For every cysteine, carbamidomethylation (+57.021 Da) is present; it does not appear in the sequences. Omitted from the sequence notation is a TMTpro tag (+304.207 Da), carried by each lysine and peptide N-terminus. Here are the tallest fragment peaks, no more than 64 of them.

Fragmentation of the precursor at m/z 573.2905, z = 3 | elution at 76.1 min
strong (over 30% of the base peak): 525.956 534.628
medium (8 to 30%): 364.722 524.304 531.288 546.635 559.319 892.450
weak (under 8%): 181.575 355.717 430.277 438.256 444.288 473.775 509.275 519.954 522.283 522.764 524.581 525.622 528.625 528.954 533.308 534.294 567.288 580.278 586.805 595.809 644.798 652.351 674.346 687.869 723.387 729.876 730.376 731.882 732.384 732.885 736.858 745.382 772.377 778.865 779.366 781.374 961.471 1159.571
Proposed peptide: RPTS[+79.9663]FADELAAR - 0.90; else RPT[+79.9663]SFADELAAR - 0.05
The fragments leave the site open.
Mods: phosphorylation on S4; Formula: C65[13C]7H118N19[15N]2O25P; Mass error: -1.4 ppm; Explained intensity: 32%; Bonds covered: 7 of 11; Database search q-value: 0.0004; From protein: WASH complex subunit 2 (Washc2, Q6PGL7); Position in protein: 281-292; Taxon: Mus musculus; Order taken from the database: R1-S4, L9-A10
Peak assignments, assuming the first: {"430.277": "y(4)+", "559.319": "y(5)+", "674.346": "y(6)+", "745.382": "y(7)+", "892.450": "y(8)+", "522.764": "b(6)++", "580.278": "b(7)++", "644.798": "b(8)++", "736.858": "b(10)++", "772.377": "b(11)++", "961.471": "y(9)-H3PO4+", "1159.571": "y(11)-H3PO4+", "364.722": "b(4)-H3PO4++", "438.256": "b(5)-H3PO4++", "473.775": "b(6)-H3PO4++", "531.288": "b(7)-H3PO4++", "595.809": "b(8)-H3PO4++", "652.351": "b(9)-H3PO4++", "687.869": "b(10)-H3PO4++", "723.387": "b(11)-H3PO4++", "567.288": "parent-H2O+++"}

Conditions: The sample originates from Mus musculus. Experimental condition: material: bone marrow-derived macrophages. Protein digestion was performed with trypsin. Mass spectrometer: Orbitrap Eclipse. Fragmentation method: CID.